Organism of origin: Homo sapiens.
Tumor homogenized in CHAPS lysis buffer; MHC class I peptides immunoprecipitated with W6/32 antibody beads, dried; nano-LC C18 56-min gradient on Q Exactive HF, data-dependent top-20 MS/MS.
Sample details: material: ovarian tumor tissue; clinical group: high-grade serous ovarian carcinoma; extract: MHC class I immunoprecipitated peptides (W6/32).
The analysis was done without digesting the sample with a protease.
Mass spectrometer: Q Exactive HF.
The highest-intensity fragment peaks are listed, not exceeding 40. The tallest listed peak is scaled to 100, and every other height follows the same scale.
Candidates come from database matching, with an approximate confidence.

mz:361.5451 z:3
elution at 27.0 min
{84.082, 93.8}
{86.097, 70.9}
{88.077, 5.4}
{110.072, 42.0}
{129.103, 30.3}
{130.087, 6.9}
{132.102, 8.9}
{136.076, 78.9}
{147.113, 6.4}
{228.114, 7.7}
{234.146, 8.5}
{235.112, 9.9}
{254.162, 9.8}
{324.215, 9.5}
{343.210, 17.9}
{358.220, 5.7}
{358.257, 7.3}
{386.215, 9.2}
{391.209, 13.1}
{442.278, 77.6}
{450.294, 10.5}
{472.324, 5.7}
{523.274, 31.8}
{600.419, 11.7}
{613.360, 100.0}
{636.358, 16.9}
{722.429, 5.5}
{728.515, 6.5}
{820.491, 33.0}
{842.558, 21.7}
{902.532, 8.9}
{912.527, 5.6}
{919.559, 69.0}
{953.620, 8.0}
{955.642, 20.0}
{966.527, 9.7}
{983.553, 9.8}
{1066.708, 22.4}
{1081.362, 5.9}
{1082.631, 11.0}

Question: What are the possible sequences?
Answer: {"YARLHPRAV": "98%"}

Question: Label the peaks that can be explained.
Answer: 442.278 y4 | 919.559 y8 | 235.112 b2 | 391.209 b3 | 902.532 y8-NH3 | 86.097 L/I immonium | 110.072 H immonium | 136.076 Y immonium

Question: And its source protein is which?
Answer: Ubiquitin-ribosomal protein eL40 fusion protein (UBA52, P62987), residues 100 to 108.

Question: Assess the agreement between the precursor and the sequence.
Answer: The calculated m/z comes out at 361.5454, for an error of -0.9 ppm.

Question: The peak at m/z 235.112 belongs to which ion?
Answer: m/z 235.112 = b2; the first 2 residues (YA), charge 1+.